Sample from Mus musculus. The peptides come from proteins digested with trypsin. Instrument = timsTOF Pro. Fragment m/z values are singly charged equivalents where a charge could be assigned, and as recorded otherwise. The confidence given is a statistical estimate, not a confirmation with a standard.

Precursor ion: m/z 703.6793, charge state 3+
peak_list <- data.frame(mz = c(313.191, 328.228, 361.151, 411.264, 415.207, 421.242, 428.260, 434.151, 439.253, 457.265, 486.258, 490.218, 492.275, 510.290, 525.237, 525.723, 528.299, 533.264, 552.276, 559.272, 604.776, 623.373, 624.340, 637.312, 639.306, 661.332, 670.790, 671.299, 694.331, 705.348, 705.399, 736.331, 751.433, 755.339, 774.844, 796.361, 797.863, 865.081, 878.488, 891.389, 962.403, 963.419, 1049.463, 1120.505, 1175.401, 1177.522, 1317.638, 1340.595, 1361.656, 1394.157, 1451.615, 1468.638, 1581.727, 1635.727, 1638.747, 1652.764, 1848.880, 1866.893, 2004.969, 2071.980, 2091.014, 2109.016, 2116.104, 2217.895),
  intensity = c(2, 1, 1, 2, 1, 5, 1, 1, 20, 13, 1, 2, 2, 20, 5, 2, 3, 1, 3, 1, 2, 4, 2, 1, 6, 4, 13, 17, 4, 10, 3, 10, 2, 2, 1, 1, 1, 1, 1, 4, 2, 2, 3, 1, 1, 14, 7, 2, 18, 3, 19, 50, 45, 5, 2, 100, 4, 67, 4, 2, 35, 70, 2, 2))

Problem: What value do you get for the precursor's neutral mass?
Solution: Evaluating 3 × (m/z − 1.00728) gives 2108.016 Da.

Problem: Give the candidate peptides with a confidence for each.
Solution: ELK[hydroxyisobutyryl]AIQYGASAHDWMFR [90%]

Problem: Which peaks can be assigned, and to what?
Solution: 439.253 is b3-18; 457.265 is b3; 486.258 is b8-18(2+); 510.290 is b4-18; 525.237 is y8(2+); 528.299 is b4; 623.373 is b5-18; 639.306 is y4; 670.790 is y11(2+); 736.331 is y5-18; 751.433 is b6-18; 891.389 is y6; 1049.463 is y8; 1120.505 is y9; 1177.522 is y10; 1340.595 is y11; 1451.615 is y12-17; 1468.638 is y12; 1581.727 is y13; 1635.727 is y14-17; 1652.764 is y14; 1848.880 is y15-18; 1866.893 is y15; 2109.016 is parent

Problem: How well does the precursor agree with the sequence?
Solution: The computed m/z is 703.6789; the error is therefore +0.5 ppm.